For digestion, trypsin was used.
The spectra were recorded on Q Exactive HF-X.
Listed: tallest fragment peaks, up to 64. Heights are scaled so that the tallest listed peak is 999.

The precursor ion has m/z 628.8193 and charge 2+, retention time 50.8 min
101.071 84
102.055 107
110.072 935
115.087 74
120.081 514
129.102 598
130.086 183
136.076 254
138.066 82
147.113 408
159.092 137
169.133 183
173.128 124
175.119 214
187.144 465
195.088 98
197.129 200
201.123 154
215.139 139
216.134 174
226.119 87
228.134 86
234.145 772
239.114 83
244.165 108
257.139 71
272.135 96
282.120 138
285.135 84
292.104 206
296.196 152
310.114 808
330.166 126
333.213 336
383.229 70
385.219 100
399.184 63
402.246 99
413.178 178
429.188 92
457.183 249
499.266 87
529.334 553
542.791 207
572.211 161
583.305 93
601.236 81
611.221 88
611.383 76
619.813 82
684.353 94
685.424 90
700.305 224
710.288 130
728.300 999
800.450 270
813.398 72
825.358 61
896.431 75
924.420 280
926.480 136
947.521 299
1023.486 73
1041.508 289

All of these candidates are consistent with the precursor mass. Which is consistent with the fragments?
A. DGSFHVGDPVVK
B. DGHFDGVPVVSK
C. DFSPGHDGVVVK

(B)
Series b and y, matched ions: 3 for A, 16 for B and 1 for C.

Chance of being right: 99%
Marked peaks: 728.300 -> b7, 110.072 -> immonium H, 310.114 -> b3, 234.145 -> y2, 129.102 -> y1-H2O, 529.334 -> y5, 120.081 -> immonium F, 147.113 -> y1, 333.213 -> y3, 947.521 -> y9, 924.420 -> b9, 800.450 -> y8, 457.183 -> b4, 700.305 -> a7, 542.791 -> y10(2+), 292.104 -> b3-H2O, 197.129 -> int. VP, 169.133 -> int. VP-CO, 130.086 -> y1-NH3, 413.178 -> b8(2+), 216.134 -> y2-H2O, 572.211 -> b5, 296.196 -> int. VPV, 282.120 -> a3, 710.288 -> b7-H2O, 195.088 -> int. GH, 429.188 -> a4, 685.424 -> y7, 611.221 -> b6-H2O, 285.135 -> int. HF, 619.813 -> p-H2O(2+), 896.431 -> a9, 1023.486 -> b10, 257.139 -> int. HF-CO, 383.229 -> int. PVVS, 825.358 -> b8